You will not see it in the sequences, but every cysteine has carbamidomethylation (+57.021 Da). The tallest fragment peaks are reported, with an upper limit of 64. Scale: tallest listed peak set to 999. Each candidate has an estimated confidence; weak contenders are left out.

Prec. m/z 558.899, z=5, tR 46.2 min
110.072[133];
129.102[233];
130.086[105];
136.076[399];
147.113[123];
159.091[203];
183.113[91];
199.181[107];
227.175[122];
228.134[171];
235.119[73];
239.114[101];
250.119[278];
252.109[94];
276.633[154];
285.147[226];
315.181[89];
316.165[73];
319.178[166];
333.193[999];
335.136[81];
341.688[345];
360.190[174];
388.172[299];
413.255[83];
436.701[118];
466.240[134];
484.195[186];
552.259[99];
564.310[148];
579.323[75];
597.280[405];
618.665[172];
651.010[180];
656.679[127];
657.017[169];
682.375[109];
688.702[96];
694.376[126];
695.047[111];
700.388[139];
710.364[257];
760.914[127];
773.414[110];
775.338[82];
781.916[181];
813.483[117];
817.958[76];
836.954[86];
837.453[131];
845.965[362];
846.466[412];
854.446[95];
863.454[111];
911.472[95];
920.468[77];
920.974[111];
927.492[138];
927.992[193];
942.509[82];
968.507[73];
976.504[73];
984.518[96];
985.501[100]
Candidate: MTHNLLLNYGLYRKMEIYRPHK
Estimated probability: 99%
Close rivals: none close
Mods: none
Molecular formula: C127H200N36O31S2
Matched intensity: 45%
Observed mass: 2789.459 Da
Order not shown by the fragments: M1-N4, G10-L11, Y12-M15, Y18-H21
Matched peaks: 110.072 = immonium H | 129.102 = y1-H2O | 130.086 = y1-NH3 | 136.076 = immonium Y | 147.113 = y1 | 335.136 = int. NYG | 466.240 = int. THNL | 484.195 = b4 | 564.310 = y13³⁺ | 597.280 = b5 | 618.665 = y14³⁺ | 656.679 = y15³⁺ | 657.017 = y15³⁺ iso1 | 694.376 = y16³⁺ | 700.388 = y5 | 710.364 = b6 | 760.914 = y11²⁺ | 813.483 = y6 | 836.954 = y13-H2O²⁺ | 837.453 = y13-NH3²⁺ | 845.965 = y13²⁺ | 846.466 = y13²⁺ iso1 | 920.468 = b8-NH3 | 927.492 = y14²⁺ | 927.992 = y14²⁺ iso1 | 942.509 = y7 | 984.518 = y15²⁺

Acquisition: Biological source: Homo sapiens. The peptides result from digestion with trypsin. The fragments were produced by HCD.